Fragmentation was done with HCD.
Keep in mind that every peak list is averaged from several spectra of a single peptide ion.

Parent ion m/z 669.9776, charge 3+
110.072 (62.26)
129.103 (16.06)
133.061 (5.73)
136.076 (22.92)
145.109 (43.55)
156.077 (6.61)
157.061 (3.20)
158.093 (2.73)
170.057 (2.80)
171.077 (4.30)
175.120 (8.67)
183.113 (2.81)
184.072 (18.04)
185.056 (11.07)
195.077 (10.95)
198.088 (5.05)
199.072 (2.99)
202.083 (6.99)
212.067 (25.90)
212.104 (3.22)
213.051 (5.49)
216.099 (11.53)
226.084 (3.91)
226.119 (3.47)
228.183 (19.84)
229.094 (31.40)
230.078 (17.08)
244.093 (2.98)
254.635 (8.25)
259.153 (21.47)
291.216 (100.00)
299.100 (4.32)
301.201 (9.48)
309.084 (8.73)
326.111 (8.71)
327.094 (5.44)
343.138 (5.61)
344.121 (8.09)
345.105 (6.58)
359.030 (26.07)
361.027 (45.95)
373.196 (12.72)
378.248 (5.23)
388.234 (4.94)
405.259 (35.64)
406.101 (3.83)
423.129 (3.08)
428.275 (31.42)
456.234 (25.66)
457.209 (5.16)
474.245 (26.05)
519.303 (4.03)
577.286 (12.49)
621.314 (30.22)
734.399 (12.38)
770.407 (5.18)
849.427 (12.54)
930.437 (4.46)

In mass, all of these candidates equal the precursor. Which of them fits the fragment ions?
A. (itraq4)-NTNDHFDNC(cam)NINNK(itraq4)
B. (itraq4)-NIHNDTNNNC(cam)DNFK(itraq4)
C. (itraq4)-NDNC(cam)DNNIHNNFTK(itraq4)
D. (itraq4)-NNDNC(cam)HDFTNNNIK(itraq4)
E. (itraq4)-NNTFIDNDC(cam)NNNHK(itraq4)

Selected: E, (itraq4)-NNTFIDNDC(cam)NNNHK(itraq4). Looking at matched b and y ions, we get 5 for A, 2 for B, 2 for C, 3 for D and 10 for E.

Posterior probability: 99%
Labelled peaks: 291.216 is y1 | 110.072 is immonium H | 145.109 is tag ion | 428.275 is y2 | 229.094 is internal NN | 621.314 is b4 | 474.245 is b3 | 456.234 is b3-18 | 259.153 is b1 | 230.078 is internal DN | 373.196 is b2 | 849.427 is b6 | 734.399 is b5 | 216.099 is internal NT | 202.083 is internal DN-28 | 345.105 is internal DND | 343.138 is internal NNN | 770.407 is y5 | 198.088 is internal NT-18 | 930.437 is y6